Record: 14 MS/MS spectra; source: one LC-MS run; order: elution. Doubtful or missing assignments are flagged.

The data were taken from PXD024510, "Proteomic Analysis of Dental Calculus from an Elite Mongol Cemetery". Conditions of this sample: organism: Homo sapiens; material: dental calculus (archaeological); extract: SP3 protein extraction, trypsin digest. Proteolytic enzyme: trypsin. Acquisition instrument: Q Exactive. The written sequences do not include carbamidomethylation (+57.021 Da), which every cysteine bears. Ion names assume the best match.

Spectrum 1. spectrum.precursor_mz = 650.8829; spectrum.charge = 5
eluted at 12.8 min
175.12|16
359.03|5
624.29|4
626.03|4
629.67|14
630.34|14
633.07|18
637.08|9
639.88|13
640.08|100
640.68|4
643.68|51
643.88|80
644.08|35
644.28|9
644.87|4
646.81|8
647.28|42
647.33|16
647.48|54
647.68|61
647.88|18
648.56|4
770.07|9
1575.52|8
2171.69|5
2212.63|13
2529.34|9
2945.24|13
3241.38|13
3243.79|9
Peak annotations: no assignments
Leading candidate: none found

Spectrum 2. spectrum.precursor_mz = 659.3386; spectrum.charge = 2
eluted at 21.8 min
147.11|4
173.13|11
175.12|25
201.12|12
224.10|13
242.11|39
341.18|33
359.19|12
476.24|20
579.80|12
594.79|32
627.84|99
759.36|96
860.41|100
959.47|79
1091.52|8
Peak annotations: no assignments
Leading candidate: not identified

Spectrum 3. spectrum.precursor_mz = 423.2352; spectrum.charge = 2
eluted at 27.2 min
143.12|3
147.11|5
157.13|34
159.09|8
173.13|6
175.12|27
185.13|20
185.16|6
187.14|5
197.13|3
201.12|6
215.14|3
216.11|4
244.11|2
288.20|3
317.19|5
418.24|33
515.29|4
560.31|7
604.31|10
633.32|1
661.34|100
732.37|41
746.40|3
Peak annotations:
- a(2)+, 157.13
- Imm-W, 159.09
- y(1)+, 175.12
- b(2)+, 185.13
- int GW-CO, 216.11
- int GW, 244.11
- y(3)+, 317.19
- y(4)+, 418.24
- y(5)+, 604.31
- y(6)+, 661.34
- y(7)+, 732.37
Leading candidate: LAGWTAAR
Confidence in the match: confident, 98%
Modifications: none
Precursor mass error: +0.4 ppm

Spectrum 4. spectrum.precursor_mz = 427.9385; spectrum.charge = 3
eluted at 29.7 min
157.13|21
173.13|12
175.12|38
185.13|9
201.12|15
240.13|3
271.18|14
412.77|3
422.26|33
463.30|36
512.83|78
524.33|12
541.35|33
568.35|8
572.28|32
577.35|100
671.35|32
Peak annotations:
- int AI-CO, 157.13
- int VT-CO, 173.13
- y(1)+, 175.12
- int AI, 185.13
- int VT, 201.12
- b(2)-H2O+, 240.13
- y(4)++, 271.18
- y(7)++, 412.77
- p-NH3+++, 422.26
- y(8)++, 463.30
- y(9)++, 512.83
- y(4)-NH3+, 524.33
- y(4)+, 541.35
- y(10)-H2O++, 568.35
- y(10)++, 577.35
Leading candidate: KEVTVAIPLRR
Confidence in the match: confident, 98%
Modifications: none
Precursor mass error: +0.6 ppm

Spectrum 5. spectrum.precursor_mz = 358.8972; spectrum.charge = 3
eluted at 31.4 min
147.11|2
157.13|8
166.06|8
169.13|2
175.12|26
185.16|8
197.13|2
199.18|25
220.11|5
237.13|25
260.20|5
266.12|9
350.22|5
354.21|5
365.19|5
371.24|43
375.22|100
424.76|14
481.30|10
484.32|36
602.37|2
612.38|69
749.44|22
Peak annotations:
- int PV-CO, 169.13
- y(1)+, 175.12
- int PV, 197.13
- a(2)+, 199.18
- int VH, 237.13
- int HQ, 266.12
- int LVH, 350.22
- y(3)-NH3+, 354.21
- int VHQ, 365.19
- y(3)+, 371.24
- y(6)++, 375.22
- y(7)++, 424.76
- y(8)++, 481.30
- y(4)+, 484.32
- y(5)+, 612.38
- y(6)+, 749.44
Leading candidate: ILVHQLPVR
Confidence in the match: confident, 99%
Modifications: none
Precursor mass error: -1.1 ppm

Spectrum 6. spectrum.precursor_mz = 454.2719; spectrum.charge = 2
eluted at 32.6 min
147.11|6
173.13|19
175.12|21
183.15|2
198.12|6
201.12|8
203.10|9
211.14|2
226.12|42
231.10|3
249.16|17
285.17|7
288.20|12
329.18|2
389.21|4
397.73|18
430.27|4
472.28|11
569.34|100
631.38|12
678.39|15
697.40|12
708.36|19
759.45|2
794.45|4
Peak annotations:
- int SL-CO, 173.13
- y(1)+, 175.12
- a(2)+, 183.15
- int PQ-CO, 198.12
- int SL, 201.12
- b(2)+, 211.14
- int PQ, 226.12
- y(5)++, 285.17
- y(2)+, 288.20
- y(7)-NH3++, 389.21
- y(7)++, 397.73
- y(4)+, 472.28
- y(5)+, 569.34
- y(6)+, 697.40
- y(7)+, 794.45
Leading candidate: IPQPPSLR
Confidence in the match: fairly confident, 95%
Modifications: none
Precursor mass error: +0.6 ppm

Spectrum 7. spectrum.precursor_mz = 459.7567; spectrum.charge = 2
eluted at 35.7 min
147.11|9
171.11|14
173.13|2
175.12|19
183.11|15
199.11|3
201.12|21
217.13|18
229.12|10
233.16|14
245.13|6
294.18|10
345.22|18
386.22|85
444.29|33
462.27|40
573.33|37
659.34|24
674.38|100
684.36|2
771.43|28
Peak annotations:
- int GI, 171.11
- y(1)+, 175.12
- int PT, 199.11
- int EV-CO, 201.12
- a(2)+, 217.13
- int EV, 229.12
- b(2)+, 245.13
- y(3)+, 345.22
- y(7)++, 386.22
- y(4)+, 444.29
- y(5)+, 573.33
- y(6)+, 674.38
- y(7)+, 771.43
Leading candidate: FPTEVGIR
Confidence in the match: confident, 98%
Modifications: none
Precursor mass error: +1.9 ppm

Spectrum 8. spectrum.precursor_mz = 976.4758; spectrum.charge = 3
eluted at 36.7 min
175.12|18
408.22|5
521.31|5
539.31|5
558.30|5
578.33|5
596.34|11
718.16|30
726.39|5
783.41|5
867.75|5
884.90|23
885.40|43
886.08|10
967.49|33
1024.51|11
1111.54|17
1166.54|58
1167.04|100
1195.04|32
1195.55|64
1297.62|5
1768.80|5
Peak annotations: no assignments
Leading candidate: no peptide assigned

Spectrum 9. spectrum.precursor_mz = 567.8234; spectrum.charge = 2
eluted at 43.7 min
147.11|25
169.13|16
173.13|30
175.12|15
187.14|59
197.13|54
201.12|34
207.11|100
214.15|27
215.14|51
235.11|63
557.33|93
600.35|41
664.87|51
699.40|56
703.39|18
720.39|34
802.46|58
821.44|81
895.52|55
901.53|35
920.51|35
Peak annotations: no assignments
Leading candidate: no reliable match

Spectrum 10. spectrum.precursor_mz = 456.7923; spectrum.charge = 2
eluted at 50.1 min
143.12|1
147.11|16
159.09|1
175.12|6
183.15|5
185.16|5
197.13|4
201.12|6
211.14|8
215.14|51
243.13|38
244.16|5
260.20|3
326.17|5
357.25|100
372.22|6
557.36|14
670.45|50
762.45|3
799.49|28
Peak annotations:
- y(1)+, 147.11
- int IP-CO, 183.15
- int IS, 201.12
- int IP, 211.14
- a(2)+, 215.14
- b(2)+, 243.13
- y(2)+, 260.20
- y(3)+, 357.25
- y(5)+, 557.36
- y(6)+, 670.45
Leading candidate: ELISIPLK
Confidence in the match: leaning, 75%

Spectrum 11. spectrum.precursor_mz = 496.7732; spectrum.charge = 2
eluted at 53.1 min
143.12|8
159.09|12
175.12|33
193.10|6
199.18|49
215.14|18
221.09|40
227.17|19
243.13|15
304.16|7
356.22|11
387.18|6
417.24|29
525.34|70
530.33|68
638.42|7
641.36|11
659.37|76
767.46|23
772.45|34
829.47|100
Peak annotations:
- y(1)+, 175.12
- a(2)+, 193.10
- int LL-CO, 199.18
- int LE-CO, 215.14
- b(2)+, 221.09
- int LL, 227.17
- int LE, 243.13
- y(2)+, 304.16
- int LEL, 356.22
- y(3)+, 417.24
- y(4)+, 530.33
- y(5)-H2O+, 641.36
- y(5)+, 659.37
- y(6)+, 772.45
- y(7)+, 829.47
Leading candidate: YGLELLER
Confidence in the match: confident, 99%
Modifications: none
Precursor mass error: -2.0 ppm

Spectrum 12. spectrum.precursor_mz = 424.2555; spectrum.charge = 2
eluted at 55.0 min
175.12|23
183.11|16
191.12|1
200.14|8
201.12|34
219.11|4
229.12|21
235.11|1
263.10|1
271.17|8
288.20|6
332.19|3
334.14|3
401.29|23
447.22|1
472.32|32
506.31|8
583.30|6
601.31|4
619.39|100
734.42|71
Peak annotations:
- y(1)+, 175.12
- int FA-CO, 191.12
- a(2)+, 201.12
- int FA, 219.11
- b(2)+, 229.12
- y(2)-NH3+, 271.17
- y(2)+, 288.20
- int LFA, 332.19
- y(3)+, 401.29
- b(4)+, 447.22
- y(4)+, 472.32
- y(5)+, 619.39
Leading candidate: DLFAILR
Confidence in the match: tentative, 45%
Next best: DIFALIR, tentative, 45%

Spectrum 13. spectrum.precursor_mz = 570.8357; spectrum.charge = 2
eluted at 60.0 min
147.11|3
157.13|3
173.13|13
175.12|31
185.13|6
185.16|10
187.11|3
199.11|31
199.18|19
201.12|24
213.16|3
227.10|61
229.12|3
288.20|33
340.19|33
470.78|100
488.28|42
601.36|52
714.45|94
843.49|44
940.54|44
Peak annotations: no assignments
Leading candidate: no peptide assigned

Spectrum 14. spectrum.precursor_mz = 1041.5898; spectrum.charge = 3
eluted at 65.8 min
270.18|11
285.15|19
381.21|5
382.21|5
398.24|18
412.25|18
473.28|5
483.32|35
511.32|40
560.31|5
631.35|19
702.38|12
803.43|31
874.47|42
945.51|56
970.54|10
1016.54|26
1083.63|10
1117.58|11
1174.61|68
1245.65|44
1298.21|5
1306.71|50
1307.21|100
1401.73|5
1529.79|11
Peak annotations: no assignments
Leading candidate: no confident match